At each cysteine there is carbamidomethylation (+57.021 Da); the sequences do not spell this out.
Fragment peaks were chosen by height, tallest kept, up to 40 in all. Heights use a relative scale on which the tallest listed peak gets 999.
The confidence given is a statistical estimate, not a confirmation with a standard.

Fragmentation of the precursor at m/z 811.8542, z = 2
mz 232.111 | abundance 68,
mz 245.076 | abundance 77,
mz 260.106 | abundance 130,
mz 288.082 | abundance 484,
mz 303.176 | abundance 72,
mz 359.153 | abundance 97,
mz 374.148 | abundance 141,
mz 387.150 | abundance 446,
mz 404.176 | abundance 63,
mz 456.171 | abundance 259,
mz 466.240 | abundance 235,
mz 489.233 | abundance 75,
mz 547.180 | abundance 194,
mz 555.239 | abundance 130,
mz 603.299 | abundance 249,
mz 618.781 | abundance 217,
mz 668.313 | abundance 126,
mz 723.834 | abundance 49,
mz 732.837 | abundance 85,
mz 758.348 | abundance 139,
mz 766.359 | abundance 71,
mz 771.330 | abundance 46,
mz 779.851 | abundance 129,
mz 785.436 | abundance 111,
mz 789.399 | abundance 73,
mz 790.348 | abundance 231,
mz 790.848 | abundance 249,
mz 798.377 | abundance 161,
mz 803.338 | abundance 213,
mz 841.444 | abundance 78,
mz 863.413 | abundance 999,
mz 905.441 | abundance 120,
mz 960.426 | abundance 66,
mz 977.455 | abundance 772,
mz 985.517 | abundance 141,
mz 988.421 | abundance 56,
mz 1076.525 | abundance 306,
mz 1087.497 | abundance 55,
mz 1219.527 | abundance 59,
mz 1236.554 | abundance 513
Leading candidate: (carb)-DEVCVNPYHYQR
Chance of being right: 0.99
Molecular formula: C69H99N21O23S
Calculated monoisotopic mass: 1621.6943 Da
Precursor error: -0.3 ppm
Residues the ladder does not order: Q11-R12
What each peak is:
863.413,y_6+
977.455,y_7+
1236.554,y_9+
288.082,b_2+
387.150,b_3+
1076.525,y_8+
603.299,y_4+
466.240,y_3+
618.781,y_9++
803.338,precursor-NH3++
547.180,b_4+
374.148,internal CVN
260.106,internal VC
668.313,y_10++
359.153,a_3+
732.837,y_11++
489.233,y_7++
303.176,y_2+
766.359,y_5+
232.111,internal VC-CO
960.426,y_7-NH3+
1219.527,y_9-NH3+
723.834,y_11-H2O++

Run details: The analysed material came from Homo sapiens. The protein sample was treated with trypsin for digestion. Tandem mass spectra were obtained by HCD.